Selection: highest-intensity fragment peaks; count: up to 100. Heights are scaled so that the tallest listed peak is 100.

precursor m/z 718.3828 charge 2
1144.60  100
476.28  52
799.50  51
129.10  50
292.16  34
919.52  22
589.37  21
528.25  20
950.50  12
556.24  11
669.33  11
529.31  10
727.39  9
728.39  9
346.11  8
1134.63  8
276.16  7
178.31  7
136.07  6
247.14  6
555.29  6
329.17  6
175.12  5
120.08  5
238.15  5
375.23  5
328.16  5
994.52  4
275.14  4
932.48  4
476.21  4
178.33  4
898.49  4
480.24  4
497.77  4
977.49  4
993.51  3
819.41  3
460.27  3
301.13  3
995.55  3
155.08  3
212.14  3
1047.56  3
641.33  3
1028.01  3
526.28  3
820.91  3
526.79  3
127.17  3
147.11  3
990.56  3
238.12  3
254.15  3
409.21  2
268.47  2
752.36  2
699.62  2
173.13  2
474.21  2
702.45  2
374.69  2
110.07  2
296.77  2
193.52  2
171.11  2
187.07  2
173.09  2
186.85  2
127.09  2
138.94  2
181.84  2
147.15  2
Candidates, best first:
1) YKPPC(triox)PIITVTR (good)
Error: -2.1 ppm; Share of listed intensity explained: 54%; Precursor neutral mass: 1434.751 Da
Peak assignments: {"imm Y": 136.07, "y1": 175.12, "b2-NH3": 275.14, "y2": 276.16, "b2": 292.16, "int PPC(triox)": 346.11, "y3": 375.23, "y4": 476.28, "int PPC(triox)PI": 556.24, "y5": 589.37, "int PPC(triox)PII": 669.33, "y6": 702.45, "y7": 799.50, "y8-H2O": 932.48, "y8": 950.50, "y9": 1047.56, "y10": 1144.60}

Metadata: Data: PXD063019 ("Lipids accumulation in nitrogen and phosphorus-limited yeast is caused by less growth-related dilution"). Species in the dataset: Yarrowia lipolytica and Rhodotorula toruloides. Recorded for this sample: strain: IFO0880; material: cells; method: label-free data-dependent acquisition, Orbitrap Fusion Lumos. The enzyme used for digestion was trypsin. The technique used to fragment the peptides was HCD.